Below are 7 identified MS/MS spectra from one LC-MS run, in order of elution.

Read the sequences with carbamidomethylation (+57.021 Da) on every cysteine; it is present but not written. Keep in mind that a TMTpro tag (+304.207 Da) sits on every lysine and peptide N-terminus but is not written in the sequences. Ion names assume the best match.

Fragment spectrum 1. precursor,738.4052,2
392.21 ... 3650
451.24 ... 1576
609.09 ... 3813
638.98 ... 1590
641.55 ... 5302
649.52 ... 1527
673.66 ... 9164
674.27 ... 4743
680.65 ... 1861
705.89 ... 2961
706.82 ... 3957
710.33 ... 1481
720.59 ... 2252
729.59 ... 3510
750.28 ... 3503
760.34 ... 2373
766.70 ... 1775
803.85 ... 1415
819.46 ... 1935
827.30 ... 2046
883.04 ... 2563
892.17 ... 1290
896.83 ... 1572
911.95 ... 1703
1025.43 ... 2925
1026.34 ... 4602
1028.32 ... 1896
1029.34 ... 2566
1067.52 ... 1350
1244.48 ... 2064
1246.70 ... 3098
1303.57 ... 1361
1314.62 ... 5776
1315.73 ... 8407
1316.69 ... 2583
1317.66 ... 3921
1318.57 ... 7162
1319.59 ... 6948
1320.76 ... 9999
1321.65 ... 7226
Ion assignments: 451.24 = y1; 827.30 = y5; 392.21 = b1; 649.52 = b3; 750.28 = b4; 1025.43 = b7; 1067.52 = y7-NH3; 819.46 = b5-H2O; 729.59 = prec-H2O++
ID: SQETSGMK (prob. 0.90)

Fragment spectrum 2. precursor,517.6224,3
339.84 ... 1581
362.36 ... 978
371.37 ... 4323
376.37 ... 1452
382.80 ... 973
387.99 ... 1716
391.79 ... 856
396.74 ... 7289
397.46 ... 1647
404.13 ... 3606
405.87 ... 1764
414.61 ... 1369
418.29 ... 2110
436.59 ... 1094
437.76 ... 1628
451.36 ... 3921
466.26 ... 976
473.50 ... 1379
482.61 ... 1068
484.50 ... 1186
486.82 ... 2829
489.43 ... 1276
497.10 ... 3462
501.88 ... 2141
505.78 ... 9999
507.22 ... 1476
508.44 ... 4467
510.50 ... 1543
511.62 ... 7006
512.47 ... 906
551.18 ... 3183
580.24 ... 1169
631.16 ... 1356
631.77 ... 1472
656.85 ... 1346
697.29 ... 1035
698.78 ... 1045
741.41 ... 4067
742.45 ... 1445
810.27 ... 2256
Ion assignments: 741.41 = y6; 371.37 = y6++; 414.61 = y7++; 418.29 = b1; 396.74 = b5-H2O++; 405.87 = b5++ or y7-H2O++; 511.62 = prec-H2O+++; 742.45 = y6 isotope
ID: IM[Oxidation]GTSPLQIDR (prob. 0.90)

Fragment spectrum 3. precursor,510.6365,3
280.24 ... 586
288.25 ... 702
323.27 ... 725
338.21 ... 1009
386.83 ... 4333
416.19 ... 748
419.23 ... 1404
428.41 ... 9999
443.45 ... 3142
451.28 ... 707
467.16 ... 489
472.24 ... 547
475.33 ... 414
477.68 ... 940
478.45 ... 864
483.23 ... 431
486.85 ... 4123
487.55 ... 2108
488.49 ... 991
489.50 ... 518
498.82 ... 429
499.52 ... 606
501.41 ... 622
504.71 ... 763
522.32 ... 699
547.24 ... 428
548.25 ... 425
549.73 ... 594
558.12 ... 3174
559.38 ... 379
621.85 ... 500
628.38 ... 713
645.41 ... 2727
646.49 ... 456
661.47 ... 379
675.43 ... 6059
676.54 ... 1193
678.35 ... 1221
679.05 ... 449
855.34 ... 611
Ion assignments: 288.25 = y2; 416.19 = y3; 645.41 = y6; 323.27 = y6++; 855.34 = y8; 428.41 = y8++; 675.43 = b4; 338.21 = b4++; 386.83 = b5++; 443.45 = b6++; 486.85 = b7++; 522.32 = b8++; 621.85 = b10++; 678.35 = b11++; 419.23 = y8-H2O++; 477.68 = b7-H2O++; 558.12 = y5 or b9++; 646.49 = y6 isotope; 676.54 = b4 isotope
ID: ALGEPLSAAQLR (prob. 0.99)

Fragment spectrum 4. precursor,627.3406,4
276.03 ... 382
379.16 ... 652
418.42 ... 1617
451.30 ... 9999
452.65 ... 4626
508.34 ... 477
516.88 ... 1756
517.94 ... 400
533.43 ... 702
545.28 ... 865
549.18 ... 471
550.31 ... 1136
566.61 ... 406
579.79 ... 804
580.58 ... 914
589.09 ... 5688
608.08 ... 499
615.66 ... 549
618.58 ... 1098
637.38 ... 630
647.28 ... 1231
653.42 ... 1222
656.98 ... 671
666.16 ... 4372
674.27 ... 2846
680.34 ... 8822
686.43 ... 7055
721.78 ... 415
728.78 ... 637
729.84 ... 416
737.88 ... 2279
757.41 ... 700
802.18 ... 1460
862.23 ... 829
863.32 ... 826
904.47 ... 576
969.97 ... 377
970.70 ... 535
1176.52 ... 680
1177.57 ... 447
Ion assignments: 451.30 = y1; 550.31 = y2; 637.38 = y3; 666.16 = y10++; 737.88 = y12++; 802.18 = y13++; 418.42 = b1; 757.41 = b4; 379.16 = b4++; 904.47 = b5; 452.65 = b5++; 516.88 = b6++; 545.28 = b7++; 1176.52 = b8; 656.98 = y10-H2O++; 969.97 = b16-H2O++; 1177.57 = b8 isotope
ID: IPNQFQGSPPAPSDESVK (prob. 0.99)

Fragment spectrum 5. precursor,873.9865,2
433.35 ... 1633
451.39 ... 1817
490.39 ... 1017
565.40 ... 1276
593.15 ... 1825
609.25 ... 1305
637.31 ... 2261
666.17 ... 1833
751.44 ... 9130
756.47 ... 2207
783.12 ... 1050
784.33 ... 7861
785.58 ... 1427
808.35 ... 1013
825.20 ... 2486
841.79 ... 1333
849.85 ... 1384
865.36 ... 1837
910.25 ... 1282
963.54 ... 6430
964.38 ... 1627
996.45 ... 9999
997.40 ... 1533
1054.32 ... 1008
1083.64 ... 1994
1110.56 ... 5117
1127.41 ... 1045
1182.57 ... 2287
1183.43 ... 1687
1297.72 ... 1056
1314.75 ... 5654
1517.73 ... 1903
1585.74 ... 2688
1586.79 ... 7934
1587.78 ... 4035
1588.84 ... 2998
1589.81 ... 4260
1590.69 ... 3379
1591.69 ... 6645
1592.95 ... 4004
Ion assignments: 451.39 = y1; 565.40 = y2; 751.44 = y4; 963.54 = y6; 1110.56 = y7; 1314.75 = y9; 490.39 = b2; 637.31 = b3; 784.33 = b4; 996.45 = b6; 1083.64 = b7; 1182.57 = b8; 1297.72 = y9-NH3; 609.25 = a3; 756.47 = a4; 433.35 = b1 or y1-H2O; 964.38 = y6 isotope; 997.40 = b6 isotope; 1183.43 = b8 isotope
ID: QGFFPDSVNK (prob. 0.99)

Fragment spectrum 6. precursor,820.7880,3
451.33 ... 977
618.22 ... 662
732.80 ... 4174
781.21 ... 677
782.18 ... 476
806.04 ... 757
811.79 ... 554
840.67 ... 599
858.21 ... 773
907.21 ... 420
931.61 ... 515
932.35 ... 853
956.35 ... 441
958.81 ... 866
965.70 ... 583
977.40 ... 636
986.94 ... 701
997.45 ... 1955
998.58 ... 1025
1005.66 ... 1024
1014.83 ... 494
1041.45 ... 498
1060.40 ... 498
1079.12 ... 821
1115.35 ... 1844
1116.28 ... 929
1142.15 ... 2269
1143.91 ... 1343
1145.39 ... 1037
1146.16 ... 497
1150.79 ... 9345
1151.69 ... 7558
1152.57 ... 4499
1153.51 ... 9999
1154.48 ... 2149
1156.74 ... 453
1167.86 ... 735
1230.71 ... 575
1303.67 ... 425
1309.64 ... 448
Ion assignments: 451.33 = y1; 931.61 = y5; 732.80 = y10++; 840.67 = y12++; 618.22 = b3; 997.45 = b6; 1005.66 = b15++; 998.58 = b6 isotope
ID: GQQYTDSFAQVNPLRK (prob. 0.90)

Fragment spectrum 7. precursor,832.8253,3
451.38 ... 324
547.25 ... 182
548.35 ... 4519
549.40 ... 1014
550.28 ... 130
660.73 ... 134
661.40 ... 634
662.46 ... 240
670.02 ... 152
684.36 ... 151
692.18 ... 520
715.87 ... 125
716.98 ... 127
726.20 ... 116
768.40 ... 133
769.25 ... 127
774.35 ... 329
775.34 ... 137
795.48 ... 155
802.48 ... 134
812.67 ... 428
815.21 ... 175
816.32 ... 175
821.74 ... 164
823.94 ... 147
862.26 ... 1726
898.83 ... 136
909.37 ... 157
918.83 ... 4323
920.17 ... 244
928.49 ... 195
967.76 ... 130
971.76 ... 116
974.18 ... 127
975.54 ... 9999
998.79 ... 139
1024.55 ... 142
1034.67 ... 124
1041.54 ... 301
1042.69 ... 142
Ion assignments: 451.38 = y1; 548.35 = y2; 661.40 = y3; 1041.54 = b6; 812.67 = b12++; 862.26 = b13++; 918.83 = b14++; 975.54 = b15++; 549.40 = y2 isotope; 662.46 = y3 isotope; 1042.69 = b6 isotope
ID: ESYPFLPTVIDGVLLPK (prob. 0.90)

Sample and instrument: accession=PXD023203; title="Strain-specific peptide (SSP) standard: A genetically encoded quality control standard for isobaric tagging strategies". The sample was taken from Mus musculus. Protease: trypsin. The instrument in this experiment was Orbitrap Eclipse; ions were fragmented by CID. Low-resolution MS/MS; allow 0.5 m/z on fragment masses.